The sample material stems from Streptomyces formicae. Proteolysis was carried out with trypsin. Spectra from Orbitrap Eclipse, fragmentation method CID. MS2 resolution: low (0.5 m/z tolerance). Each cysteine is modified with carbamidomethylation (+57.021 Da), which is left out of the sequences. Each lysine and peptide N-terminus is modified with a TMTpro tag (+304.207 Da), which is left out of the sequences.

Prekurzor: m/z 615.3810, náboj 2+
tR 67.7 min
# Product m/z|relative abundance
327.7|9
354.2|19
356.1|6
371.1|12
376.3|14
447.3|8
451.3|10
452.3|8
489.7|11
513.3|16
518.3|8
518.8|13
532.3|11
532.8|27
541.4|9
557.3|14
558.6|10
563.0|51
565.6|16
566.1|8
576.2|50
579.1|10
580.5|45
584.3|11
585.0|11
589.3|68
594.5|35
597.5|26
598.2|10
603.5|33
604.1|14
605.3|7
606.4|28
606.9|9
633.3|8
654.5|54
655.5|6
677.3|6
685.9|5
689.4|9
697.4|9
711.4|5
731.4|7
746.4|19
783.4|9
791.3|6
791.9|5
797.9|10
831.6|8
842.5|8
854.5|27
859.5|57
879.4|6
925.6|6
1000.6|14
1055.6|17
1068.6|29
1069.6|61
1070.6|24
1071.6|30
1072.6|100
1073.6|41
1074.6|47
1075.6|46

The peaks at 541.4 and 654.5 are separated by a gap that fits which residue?
The peaks are 113.1 apart, matching leucine or isoleucine (L/I) with residue mass 113.1.

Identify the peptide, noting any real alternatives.
- AAELGLPVR | 99%

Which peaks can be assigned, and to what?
{"y3": 371.1, "y5": 541.4, "y6": 654.5, "y6^2": 327.7, "y7": 783.4, "y8": 854.5, "b1": 376.3, "b2": 447.3, "b3": 576.2, "b4": 689.4, "b5": 746.4, "b6": 859.5, "b8": 1055.6, "y3-17": 354.2, "b6-17": 842.5, "a6": 831.6, "parent-18^2": 606.4, "y6 13C": 655.5}

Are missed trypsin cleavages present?
There are none.

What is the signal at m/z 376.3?
m/z 376.3 represents b1, namely the first residue (A), charge 1+.